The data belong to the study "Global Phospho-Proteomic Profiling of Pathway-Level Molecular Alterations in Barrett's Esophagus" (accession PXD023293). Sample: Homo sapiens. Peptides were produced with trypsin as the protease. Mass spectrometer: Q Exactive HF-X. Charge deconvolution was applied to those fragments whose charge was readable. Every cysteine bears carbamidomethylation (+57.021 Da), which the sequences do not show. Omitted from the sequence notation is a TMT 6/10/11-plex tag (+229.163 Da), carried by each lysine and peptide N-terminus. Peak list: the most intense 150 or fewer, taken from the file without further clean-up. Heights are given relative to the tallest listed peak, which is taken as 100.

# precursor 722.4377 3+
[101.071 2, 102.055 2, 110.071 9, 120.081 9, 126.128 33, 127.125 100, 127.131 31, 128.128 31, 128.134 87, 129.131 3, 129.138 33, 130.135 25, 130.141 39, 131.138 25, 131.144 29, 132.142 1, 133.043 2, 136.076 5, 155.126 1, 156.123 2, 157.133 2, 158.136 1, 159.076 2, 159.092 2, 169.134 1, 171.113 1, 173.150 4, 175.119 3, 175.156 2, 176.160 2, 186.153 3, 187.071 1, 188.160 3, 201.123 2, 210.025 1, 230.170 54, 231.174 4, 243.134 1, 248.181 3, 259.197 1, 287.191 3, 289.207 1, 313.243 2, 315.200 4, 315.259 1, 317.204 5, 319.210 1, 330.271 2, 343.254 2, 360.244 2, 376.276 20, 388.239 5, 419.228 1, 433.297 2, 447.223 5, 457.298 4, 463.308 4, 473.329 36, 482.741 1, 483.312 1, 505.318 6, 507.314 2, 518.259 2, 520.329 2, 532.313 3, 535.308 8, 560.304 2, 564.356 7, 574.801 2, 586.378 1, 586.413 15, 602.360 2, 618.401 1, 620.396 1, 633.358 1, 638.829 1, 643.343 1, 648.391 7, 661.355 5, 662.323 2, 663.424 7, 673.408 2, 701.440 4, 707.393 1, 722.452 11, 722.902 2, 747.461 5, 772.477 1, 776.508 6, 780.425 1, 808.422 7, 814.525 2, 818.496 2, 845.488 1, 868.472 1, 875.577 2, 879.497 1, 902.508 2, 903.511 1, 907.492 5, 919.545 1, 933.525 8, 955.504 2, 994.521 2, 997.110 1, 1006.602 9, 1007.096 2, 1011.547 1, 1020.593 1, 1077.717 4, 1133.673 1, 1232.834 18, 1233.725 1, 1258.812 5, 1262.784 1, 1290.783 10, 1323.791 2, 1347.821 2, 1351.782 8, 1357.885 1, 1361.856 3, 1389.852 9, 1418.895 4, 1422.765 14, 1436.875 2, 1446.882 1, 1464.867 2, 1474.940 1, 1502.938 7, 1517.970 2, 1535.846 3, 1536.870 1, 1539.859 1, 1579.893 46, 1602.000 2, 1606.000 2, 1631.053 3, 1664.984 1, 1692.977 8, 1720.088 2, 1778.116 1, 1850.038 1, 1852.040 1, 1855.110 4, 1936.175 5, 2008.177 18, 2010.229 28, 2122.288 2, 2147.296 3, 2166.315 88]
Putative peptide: GCLTFVSKLDIPK
Confidence: confident
Modified residues: only the fixed ones | Formula: C91[13C]12H172N19[15N]3O25S | Calculated mass: 2164.2898 Da | Precursor mass error: +0.7 ppm | Intensity explained: 61% | Backbone bonds with an ion: 12 of 12 | Observed mass: 2164.291 Da
Assigned peaks:
376.28	y1
473.33	y2
586.41	y3
701.44	y4
814.53	y5
1258.81	y7
1357.89	y8
1606.00	y10
287.19	b1
447.22	b2
560.30	b3
661.36	b4
808.42	b5
907.49	b6
994.52	b7
1351.78	b8
1464.87	b9
1579.89	b10
1692.98	b11
643.34	b4-H2O
259.20	a1
419.23	a2
532.31	a3
633.36	a4
780.43	a5
879.50	a6
1323.79	a8
1436.88	a9
1664.98	a11
586.38	internal KLD
673.41	internal SKLD
120.08	imm(F)
133.04	imm(C(cam))
230.17	intact tag
126.13	tag reporter
127.13	tag reporter
127.13	tag reporter
128.13	tag reporter
128.13	tag reporter
129.13	tag reporter
129.14	tag reporter
130.14	tag reporter
130.14	tag reporter
131.14	tag reporter
131.14	tag reporter
132.14	tag reporter iso1
231.17	intact tag iso1